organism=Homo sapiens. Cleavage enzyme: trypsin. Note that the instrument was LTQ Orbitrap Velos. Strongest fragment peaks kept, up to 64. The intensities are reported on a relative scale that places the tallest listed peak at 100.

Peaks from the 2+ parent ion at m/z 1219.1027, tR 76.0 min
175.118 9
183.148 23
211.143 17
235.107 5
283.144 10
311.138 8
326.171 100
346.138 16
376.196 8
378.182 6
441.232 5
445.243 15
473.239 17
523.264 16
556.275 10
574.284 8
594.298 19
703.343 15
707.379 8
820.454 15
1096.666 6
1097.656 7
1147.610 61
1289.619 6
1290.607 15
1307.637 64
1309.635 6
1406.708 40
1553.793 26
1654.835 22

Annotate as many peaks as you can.
y1 (175.118) | y3 (376.196) | y4 (523.264) | y5 (594.298) | y6 (707.379) | y7 (820.454) | y10 (1147.610) | y11 (1307.637) | y12 (1406.708) | y13 (1553.793) | y14 (1654.835) | b2 (311.138) | b10 (1290.607) | y11-H2O (1289.619) | a2 (283.144) | int(PL-CO) (183.148) | int(PL) (211.143) | int(FS) (235.107) | int(PLD) (326.171) | int(PTEI) (441.232) | int(PLDF) (473.239) | int(PLDFT) (574.284)

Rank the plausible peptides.
FYPLDFTFVC(cam)PTEIIAFSNR
Probability correct: 0.99

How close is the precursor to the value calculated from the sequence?
Against the calculated m/z of 1219.0985, the error is +3.5 ppm.